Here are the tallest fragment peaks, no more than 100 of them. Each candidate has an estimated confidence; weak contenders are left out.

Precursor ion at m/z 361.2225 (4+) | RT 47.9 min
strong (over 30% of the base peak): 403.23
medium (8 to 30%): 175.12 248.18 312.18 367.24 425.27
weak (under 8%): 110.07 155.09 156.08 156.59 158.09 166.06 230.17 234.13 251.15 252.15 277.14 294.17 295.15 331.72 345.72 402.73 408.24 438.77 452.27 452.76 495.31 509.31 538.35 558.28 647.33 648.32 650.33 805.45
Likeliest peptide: [+229.1629]-EIIGYVLHIR (confidence 0.55) / [+229.1629]-EIIGYVLIHR (confidence 0.10)
Two adjacent residues could be the other way round.
Observed mass: 1440.861 Da
Matched peaks for the first candidate: y1 at 175.12, y3 at 425.27, y4 at 538.35, b5 at 805.45, y1-NH3 at 158.09, y3-NH3 at 408.24, immonium H at 110.07, whole tag at 230.17

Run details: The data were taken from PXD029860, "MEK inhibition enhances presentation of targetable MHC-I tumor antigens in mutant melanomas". The sample derives from Homo sapiens. Experimental condition: strain: SK-MEL-28; material: melanoma cells. The enzyme used for digestion was trypsin. The measurements used Orbitrap Exploris 480 as the mass spectrometer and HCD for fragmentation.